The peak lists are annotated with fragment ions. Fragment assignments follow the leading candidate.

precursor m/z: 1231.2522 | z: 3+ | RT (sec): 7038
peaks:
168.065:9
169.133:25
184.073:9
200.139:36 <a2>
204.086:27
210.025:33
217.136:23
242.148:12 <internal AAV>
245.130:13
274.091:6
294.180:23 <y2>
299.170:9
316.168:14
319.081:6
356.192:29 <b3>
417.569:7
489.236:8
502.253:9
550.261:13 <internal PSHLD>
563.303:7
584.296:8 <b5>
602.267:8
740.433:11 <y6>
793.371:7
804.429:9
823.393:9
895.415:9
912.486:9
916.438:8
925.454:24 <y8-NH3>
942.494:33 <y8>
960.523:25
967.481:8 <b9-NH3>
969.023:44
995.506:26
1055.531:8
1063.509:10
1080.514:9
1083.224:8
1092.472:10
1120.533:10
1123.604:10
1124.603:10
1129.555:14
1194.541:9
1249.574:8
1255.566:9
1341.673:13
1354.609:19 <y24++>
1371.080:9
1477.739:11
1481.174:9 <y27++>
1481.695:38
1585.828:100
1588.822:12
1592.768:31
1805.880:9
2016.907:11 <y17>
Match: NIQLDFPGVPSHLDAAVEC(cam)PKGEC(cam)N(deam)SDSVLFFK, probability 85% / other, probability 15%
Matched intensity: 25%
Bond coverage: 8 of 32
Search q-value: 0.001
Protein's organism: Salmo salar
Order taken from the database: N1-Q3, L4-D5, P7-V9, P10-A16, V17-N25, S26-D27, S28-F31, F32-K33

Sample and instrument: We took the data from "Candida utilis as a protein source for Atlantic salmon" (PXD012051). The sample is from Salmo salar. Recorded for this sample: material: blood plasma. Protease used: trypsin. What were the spectra measured on? Q Exactive.